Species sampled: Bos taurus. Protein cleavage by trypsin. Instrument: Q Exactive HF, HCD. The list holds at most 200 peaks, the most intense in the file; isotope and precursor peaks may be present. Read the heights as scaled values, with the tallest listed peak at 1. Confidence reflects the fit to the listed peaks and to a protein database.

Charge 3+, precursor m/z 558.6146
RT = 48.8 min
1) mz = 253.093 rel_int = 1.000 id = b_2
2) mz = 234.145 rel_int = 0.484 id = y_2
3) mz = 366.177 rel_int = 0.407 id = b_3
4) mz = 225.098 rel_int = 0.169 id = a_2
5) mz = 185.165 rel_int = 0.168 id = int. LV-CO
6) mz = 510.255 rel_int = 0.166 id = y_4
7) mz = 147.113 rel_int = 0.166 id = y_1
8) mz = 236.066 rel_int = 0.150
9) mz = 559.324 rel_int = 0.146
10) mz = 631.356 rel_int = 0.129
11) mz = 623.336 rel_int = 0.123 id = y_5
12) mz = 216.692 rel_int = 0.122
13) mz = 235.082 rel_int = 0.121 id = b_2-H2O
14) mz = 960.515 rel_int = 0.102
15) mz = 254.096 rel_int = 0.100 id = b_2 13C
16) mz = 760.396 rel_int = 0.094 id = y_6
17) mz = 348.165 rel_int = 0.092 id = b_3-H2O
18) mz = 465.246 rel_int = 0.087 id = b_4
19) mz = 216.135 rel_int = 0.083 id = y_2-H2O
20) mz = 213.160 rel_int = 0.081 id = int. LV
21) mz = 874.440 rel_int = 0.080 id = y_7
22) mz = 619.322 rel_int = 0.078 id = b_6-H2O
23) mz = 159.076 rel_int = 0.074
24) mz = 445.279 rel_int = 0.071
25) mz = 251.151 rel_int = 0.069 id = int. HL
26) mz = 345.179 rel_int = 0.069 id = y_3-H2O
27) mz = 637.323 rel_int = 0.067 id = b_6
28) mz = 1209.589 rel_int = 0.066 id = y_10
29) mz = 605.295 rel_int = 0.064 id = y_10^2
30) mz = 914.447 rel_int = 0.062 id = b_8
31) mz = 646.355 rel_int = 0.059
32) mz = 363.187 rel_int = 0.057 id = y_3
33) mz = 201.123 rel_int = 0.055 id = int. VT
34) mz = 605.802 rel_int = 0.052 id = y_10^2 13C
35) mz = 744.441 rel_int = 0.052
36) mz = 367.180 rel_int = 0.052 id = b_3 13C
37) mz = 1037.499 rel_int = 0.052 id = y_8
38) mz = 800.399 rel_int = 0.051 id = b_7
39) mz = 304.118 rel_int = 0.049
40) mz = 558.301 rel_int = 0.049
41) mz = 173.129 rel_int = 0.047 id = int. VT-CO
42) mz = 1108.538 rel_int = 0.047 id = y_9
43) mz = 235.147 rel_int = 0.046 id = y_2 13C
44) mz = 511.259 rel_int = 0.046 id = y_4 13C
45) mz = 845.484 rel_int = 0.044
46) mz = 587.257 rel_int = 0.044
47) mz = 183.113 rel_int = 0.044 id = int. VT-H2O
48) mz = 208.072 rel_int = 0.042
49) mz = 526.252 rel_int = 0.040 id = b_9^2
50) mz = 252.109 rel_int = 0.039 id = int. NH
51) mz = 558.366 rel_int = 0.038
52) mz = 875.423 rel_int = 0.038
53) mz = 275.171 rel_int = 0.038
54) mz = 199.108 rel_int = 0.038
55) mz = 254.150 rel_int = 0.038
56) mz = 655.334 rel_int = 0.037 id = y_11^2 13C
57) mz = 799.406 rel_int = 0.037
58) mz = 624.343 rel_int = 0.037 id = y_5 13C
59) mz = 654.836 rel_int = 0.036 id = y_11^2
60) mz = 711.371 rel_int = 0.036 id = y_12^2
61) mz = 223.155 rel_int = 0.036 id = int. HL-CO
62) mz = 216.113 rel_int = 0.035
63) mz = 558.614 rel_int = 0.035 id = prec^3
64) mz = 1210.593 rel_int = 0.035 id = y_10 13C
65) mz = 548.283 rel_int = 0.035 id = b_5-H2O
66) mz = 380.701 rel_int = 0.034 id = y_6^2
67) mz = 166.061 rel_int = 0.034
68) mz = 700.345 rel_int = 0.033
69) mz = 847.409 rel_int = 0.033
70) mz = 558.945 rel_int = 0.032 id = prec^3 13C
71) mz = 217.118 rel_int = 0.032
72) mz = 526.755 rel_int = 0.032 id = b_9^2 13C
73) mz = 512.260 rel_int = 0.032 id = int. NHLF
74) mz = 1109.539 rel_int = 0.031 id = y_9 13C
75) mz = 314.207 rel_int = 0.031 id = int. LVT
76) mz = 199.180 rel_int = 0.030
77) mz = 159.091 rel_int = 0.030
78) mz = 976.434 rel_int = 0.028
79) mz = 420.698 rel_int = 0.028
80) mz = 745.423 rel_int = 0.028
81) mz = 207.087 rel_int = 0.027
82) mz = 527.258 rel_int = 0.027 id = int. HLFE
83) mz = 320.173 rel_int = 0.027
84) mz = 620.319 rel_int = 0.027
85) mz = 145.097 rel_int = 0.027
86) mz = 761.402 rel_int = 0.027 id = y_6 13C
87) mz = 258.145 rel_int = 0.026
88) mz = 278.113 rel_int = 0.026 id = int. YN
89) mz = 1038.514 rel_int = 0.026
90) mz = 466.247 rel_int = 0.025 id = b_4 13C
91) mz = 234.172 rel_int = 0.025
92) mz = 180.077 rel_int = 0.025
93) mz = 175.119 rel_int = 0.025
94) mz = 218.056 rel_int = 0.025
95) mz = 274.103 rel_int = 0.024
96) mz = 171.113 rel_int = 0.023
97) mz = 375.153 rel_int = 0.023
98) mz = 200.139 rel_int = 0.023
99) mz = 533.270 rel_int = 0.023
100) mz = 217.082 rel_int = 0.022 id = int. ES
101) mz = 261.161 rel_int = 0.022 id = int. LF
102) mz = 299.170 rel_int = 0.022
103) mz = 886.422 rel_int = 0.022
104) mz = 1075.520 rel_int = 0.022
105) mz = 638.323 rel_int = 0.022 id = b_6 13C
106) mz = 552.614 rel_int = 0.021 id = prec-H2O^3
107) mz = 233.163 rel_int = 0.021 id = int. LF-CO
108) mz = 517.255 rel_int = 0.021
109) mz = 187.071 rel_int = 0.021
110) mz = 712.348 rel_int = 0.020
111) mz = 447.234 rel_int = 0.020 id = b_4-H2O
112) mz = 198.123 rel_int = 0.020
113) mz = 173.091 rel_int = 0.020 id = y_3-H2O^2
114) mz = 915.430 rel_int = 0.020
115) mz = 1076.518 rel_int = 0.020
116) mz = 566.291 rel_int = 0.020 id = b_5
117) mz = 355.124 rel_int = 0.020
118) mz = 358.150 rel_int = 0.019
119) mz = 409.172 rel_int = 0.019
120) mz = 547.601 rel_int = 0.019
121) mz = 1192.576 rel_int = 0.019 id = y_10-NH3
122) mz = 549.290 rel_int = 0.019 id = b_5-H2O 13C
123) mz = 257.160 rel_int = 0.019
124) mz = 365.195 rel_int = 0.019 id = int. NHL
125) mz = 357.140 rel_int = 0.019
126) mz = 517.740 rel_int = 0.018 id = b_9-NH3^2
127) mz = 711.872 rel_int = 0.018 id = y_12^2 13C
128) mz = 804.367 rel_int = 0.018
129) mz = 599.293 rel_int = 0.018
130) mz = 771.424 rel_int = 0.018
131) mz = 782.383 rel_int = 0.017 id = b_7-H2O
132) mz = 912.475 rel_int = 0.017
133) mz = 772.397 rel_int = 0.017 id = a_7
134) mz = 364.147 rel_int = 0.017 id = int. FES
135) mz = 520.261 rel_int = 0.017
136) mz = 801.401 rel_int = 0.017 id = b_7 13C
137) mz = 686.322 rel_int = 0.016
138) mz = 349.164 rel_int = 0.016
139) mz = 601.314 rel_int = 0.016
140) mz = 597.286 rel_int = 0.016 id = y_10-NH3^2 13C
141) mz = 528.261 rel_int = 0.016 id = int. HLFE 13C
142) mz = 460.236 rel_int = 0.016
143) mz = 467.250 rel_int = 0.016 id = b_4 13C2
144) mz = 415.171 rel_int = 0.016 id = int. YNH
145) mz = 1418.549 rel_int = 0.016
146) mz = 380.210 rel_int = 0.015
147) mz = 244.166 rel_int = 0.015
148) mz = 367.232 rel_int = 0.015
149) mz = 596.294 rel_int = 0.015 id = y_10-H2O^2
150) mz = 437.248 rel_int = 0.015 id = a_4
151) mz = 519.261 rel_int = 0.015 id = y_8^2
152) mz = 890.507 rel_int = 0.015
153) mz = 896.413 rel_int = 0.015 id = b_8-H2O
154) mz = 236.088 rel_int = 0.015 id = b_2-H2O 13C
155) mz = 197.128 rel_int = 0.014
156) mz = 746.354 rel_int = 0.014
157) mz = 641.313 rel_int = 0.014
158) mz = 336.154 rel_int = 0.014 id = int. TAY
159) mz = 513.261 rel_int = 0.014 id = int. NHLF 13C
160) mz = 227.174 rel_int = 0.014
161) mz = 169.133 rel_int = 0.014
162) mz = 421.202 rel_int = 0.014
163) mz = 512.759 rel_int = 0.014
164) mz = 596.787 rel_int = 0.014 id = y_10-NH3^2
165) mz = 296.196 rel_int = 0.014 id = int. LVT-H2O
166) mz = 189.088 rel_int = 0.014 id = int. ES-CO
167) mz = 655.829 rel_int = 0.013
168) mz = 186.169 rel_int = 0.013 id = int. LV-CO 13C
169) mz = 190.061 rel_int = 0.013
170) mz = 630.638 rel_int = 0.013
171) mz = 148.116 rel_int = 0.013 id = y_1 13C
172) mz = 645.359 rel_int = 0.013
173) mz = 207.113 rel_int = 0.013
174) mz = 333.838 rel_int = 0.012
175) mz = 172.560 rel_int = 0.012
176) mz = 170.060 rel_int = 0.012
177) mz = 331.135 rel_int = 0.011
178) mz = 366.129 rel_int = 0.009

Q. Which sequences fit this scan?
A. DHLVTAYNHLFESK
Probability: 0.99

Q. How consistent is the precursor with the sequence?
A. The calculated value is m/z 558.6142, and the resulting error is +0.6 ppm.

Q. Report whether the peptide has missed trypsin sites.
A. No missed cleavages.

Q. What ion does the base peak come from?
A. The peak at m/z 253.093 is assigned to b_2, which represents the first 2 residues (DH), charge 1+.

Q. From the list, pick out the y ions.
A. y1, y2, y3, y4, y5, y6, y7, y8, y9, y10, y11 and y12.